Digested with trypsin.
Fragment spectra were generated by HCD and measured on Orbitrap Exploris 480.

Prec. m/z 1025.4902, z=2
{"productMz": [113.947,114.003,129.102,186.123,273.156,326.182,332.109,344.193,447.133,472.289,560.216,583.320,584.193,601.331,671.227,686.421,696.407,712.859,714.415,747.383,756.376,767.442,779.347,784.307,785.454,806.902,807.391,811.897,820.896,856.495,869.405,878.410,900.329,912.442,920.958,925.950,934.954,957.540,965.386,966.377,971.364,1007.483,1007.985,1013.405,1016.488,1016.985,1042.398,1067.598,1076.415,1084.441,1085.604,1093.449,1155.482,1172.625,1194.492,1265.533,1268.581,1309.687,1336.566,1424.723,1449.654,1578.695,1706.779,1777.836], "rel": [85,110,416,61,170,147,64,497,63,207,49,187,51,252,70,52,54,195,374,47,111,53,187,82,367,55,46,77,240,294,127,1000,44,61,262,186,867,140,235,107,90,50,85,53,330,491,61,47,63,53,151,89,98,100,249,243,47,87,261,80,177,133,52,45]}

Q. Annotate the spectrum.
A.
int GK 186.12
b3 273.16
b4-H2O 326.18
int DSE 332.11
b4 344.19
int DSED 447.13
b5 472.29
b6-H2O 583.32
b6 601.33
a7 686.42
b7-H2O 696.41
b14++ 712.86
b7 714.42
b15++ 756.38
b8-H2O 767.44
b8 785.45
b16-H2O++ 811.90
b16++ 820.90
b9 856.50
b17-H2O++ 869.41
b17++ 878.41
b18-H2O++ 925.95
b18++ 934.95
b10 957.54
y8 965.39
prec-H2O++ 1016.49
prec-NH3++ 1016.99
b11-H2O 1067.60
y9-NH3 1076.42
b11 1085.60
y9 1093.45
b12 1172.63
y10 1194.49
y11 1265.53
b13 1309.69
y12 1336.57
b14 1424.72
y13 1449.65
y14 1578.70
y15 1706.78
y16 1777.84

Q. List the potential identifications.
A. SGKAKELAATQSHDSEDLY
Confidence: near certain

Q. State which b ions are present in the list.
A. b3, b4, b5, b6, b7, b8, b9, b10, b11, b12, b13, b14, b15, b16, b17 and b18.

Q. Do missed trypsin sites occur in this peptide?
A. 2; cleavage was missed after K3 and K5.

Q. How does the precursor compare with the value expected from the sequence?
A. We calculate m/z 1025.4898, so the error is +0.4 ppm.

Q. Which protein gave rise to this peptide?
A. Capsular exopolysaccharide family (Amuc_1413, B2UKW3), residues 717 to 735.